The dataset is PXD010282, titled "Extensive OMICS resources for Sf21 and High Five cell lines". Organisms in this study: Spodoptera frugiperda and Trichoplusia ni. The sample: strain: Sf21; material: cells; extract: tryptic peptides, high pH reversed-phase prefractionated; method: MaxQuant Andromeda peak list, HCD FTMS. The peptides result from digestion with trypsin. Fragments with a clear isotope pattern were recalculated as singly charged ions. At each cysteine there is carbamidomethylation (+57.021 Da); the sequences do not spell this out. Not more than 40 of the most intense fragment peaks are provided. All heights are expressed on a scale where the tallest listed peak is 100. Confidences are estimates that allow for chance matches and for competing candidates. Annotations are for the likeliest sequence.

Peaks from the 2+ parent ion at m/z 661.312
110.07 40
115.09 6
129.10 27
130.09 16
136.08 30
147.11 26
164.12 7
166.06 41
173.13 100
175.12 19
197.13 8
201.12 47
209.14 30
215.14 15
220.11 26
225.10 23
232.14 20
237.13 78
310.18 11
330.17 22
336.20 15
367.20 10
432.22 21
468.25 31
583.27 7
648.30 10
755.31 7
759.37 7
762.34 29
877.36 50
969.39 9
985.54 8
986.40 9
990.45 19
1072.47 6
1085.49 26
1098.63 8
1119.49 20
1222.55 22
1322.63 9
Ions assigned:
y1 +K	147.11
y2 +Y	310.18
y3 +G	367.20
y4 +T	468.25
y5 +D	583.27
y9	1085.49
y10 +H	1222.55
b2 +VH	237.13
b3 +V	336.20
y1-H2O	129.10
y1-NH3	130.09
y8-NH3	969.39
a2	209.14
Imm-H	110.07
Imm-Y	136.08
Top candidate: VHVW[+31.9898]NADTGYK
Assignment confidence: 85%
Competing matches: none close
Modified residues: dioxidation on W4
Molecular formula: C59H84N16O19
Calculated mass: 1320.6099 Da
Explained intensity: 41%
Cleavages seen: 8 of 10
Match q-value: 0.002
Neutral mass: 1320.609 Da
Residues whose order the peaks leave open: W4-A6